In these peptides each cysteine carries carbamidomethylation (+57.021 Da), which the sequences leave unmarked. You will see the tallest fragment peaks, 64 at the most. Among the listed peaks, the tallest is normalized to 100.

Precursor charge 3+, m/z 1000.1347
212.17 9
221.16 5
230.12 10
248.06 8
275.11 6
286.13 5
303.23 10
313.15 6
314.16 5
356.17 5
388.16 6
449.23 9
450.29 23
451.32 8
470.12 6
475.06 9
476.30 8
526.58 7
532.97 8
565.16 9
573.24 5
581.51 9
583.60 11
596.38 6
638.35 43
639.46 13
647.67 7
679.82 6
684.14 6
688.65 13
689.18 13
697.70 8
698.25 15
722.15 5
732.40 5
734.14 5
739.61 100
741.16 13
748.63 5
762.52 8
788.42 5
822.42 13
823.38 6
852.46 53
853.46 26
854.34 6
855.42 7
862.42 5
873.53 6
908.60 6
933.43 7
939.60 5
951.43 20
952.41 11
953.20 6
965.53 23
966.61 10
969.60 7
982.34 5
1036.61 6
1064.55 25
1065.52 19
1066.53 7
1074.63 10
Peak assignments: y2 +QR (303.23), y3 +F (450.29), y5 +GM (638.35), y6 +T (739.61), y7 +I (852.46), y8 +L (965.53), b3 +EYR (449.23), b4 +F (596.38), b6 +PE (822.42), b7 +E (951.43), b8 +L (1064.55), b8^2+ (532.97), b9^2+ +T (583.60), b2-H2O (275.11), b7-H2O (933.43), b12-H2O^2+ (762.52), y3 isotope (451.32), y5 isotope (639.46), b6 isotope (823.38), b7 isotope (952.41), y8 isotope (966.61), b8 isotope (1065.52)
Best hit: EYRFPEELTQTFMSCNLITGMFQR
How sure: secure
Modified residues: only the fixed ones
Monoisotopic mass: 2997.3823 Da
Precursor error: -0.0 ppm
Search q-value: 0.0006
Neutral mass: 2997.382 Da
Specificity: one end was not made by the enzyme

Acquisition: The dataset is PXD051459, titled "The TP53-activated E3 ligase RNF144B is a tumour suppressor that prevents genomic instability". The sample analysed here came from Mus musculus. The study asks which proteins the TP53 target E3 ubiquitin ligase RNF144B controls during suppression of transformation. Oncogene-expressing (E1A and HRas G12V) mouse embryonic fibroblasts carrying a control shRNA against Renilla luciferase or an shRNA against Rnf144b were compared by label-free steady-state proteomics in three biological replicates each. Conditions of this sample: material: oncogene-expressing (E1A, HRas G12V) mouse embryonic fibroblasts; genotype: control shRNA (Renilla); medium: DMEM with 10% FBS. Cleavage enzyme: trypsin. Instrument = Orbitrap Eclipse; fragmentation = HCD. Fragment m/z values are accurate only to about 0.5.